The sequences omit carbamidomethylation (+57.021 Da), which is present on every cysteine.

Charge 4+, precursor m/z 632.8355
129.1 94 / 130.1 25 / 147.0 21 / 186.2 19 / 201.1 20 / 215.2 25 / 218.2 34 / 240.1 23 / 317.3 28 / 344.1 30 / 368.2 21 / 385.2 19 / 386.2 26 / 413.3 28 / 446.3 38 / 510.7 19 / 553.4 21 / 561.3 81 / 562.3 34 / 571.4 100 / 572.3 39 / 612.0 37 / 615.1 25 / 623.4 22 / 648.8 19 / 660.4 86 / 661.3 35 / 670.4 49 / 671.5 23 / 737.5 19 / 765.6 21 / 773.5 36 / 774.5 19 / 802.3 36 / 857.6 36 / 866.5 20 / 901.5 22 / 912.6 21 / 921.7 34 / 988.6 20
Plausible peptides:
  GKGAVSAVQQELDKESGALVDEVAK (confident, 99%)
Formula: C107H182N30O40
Theoretical neutral mass: 2527.3130 Da
Bond coverage: 16 of 24
From protein: Methionine aminopeptidase 2 (Metap2, O08663)
Taxon: Mus musculus
Precursor neutral mass: 2527.313 Da
Order not fixed by the main ion series: G1-K2, G3-V5, S6-A7, L12-D13, K14-E15, G17-A18
Explained peaks: 147.0 (y1), 218.2 (y2), 317.3 (y3), 446.3 (y4), 561.3 (y5), 660.4 (y6), 773.5 (y7), 901.5 (y9), 988.6 (y10), 623.4 (y12(2+)), 737.5 (y14(2+)), 802.3 (y15(2+)), 186.2 (b2), 413.3 (b5), 571.4 (b7), 670.4 (b8), 129.1 (y1-H2O), 201.1 (y2-NH3), 553.4 (b7-H2O), 215.2 (a3), 562.3 (y5 iso1), 572.3 (b7 iso1), 661.3 (y6 iso1), 671.5 (b8 iso1), 774.5 (y7 iso1)

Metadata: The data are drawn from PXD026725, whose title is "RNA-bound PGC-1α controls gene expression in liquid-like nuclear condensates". The sample comes from Mus musculus. The study asks how the C-terminal domain of the transcriptional coactivator PGC-1α binds RNA and assembles protein complexes in muscle cells. Recombinant His-tagged PGC-1α CTD was used to pull down interacting proteins from C2C12 myotube nuclear extracts, with or without RNase treatment, against no-bait controls; TMT proteomics was also performed. The proteins had been digested by trypsin. MS2 resolution: low (0.5 m/z tolerance).